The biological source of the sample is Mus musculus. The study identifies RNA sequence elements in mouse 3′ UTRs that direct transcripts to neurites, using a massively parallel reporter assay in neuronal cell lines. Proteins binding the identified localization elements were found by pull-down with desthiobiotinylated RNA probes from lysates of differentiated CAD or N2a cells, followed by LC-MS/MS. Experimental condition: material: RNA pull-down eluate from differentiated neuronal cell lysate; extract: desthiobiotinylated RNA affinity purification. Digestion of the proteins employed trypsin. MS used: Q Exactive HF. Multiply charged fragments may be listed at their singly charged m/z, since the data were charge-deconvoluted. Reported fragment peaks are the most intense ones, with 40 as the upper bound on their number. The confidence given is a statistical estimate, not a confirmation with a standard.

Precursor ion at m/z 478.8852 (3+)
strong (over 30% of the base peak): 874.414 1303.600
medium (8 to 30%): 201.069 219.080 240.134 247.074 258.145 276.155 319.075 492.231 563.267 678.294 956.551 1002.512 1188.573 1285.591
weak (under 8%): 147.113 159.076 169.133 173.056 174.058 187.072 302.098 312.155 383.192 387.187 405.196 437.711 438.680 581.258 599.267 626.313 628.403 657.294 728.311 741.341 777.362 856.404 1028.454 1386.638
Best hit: MDGEKPVDASEEK (99%)
Theoretical neutral mass: 1433.6344 Da; Error: -0.5 ppm; Intensity explained: 83%; Bond coverage: 11 of 12; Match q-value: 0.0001; Order not shown by the fragments: G3-E4
Fragment matches: 147.113 is y_1+ | 159.076 is int(AS) | 173.056 is int(DG) | 187.072 is int(GE) | 219.080 is a_2+ | 247.074 is b_2+ | 258.145 is y_2-H2O+ | 276.155 is y_2+ | 302.098 is int(DGE) | 312.155 is int(PVD) | 383.192 is int(PVDA) | 387.187 is y_3-H2O+ | 405.196 is y_3+ | 437.711 is y_8++ | 492.231 is y_4+ | 563.267 is y_5+ | 599.267 is int(PVDASE) | 678.294 is y_6+ | 777.362 is y_7+ | 856.404 is y_8-H2O+ | 874.414 is y_8+ | 1002.512 is y_9+ | 1188.573 is y_11+ | 1285.591 is y_12-H2O+ | 1303.600 is y_12+